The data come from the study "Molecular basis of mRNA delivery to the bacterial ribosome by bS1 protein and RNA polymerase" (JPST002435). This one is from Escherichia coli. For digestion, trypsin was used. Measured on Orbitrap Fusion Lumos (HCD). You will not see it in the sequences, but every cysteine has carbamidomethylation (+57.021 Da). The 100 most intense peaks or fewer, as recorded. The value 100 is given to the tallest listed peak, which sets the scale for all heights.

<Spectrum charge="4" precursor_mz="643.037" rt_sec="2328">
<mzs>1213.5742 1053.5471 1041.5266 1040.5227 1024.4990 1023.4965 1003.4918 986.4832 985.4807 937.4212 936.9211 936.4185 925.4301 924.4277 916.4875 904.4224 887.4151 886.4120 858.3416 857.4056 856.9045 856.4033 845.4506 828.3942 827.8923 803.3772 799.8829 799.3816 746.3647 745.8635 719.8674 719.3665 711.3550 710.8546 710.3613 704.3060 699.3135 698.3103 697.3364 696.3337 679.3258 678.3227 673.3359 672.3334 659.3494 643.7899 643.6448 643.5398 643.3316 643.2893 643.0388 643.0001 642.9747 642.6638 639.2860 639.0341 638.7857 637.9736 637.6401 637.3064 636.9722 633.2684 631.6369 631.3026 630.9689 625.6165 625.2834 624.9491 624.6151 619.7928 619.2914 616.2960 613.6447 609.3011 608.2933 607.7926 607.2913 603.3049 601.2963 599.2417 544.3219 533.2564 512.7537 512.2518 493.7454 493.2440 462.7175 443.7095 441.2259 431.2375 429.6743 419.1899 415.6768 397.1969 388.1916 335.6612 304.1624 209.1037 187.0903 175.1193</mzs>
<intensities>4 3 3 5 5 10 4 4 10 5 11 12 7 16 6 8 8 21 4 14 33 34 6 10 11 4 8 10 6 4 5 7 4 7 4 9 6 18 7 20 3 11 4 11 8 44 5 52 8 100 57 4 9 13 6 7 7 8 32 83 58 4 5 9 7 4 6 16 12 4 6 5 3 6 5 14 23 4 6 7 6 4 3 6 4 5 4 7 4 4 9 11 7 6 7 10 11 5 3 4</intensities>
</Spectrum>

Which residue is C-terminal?
It is arginine (R).

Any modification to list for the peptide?
No reportable modification.

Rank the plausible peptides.
CPHFGVCGGCQQQHASVDLQQR (0.99)

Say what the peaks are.
* 175.1193 = y1 +R
* 431.2375 = y3 +QQ
* 544.3219 = y4 +L
* 659.3494 = y5 +D
* 845.4506 = y7 +SV
* 916.4875 = y8 +A
* 1053.5471 = y9 +H
* 719.3665 = y12++ +QQQ
* 799.3816 = y13++ +C
* 533.2564 = y13+++
* 827.8923 = y14++ +G
* 856.4033 = y15++ +G
* 936.4185 = y16++ +C
* 624.6151 = y16+++
* 599.2417 = b5
* 698.3103 = b6 +V
* 858.3416 = b7 +C
* 429.6743 = b7++
* 710.3613 = y12-H2O++
* 710.8546 = y12-NH3++
* 638.7857 = prec-NH3++++
* 643.0388 = prec++++
* 441.2259 = internal-HFGV
* 624.9491 = y16+++ 13C
* 625.2834 = y16+++ 13C2
* 625.6165 = y16+++ 13C3
* 639.0341 = prec-NH3++++ 13C
* 639.2860 = prec-NH3++++ 13C2
* 643.2893 = prec++++ 13C
* 643.5398 = prec++++ 13C2
* 643.7899 = prec++++ 13C3
* 699.3135 = b6 13C
* 711.3550 = y12-NH3++ 13C
* 719.8674 = y12++ 13C
* 799.8829 = y13++ 13C
* 828.3942 = y14++ 13C
* 856.9045 = y15++ 13C
* 857.4056 = y15++ 13C2
* 936.9211 = y16++ 13C
* 937.4212 = y16++ 13C2

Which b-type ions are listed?
b5, b6 and b7.

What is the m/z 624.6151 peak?
You are looking at y16+++ at m/z 624.6151, which corresponds to the last 16 residues (CGGCQQQHASVDLQQR), charge 3+.

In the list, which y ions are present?
y1, y3, y4, y5, y7, y8, y9, y12, y13, y14, y15 and y16.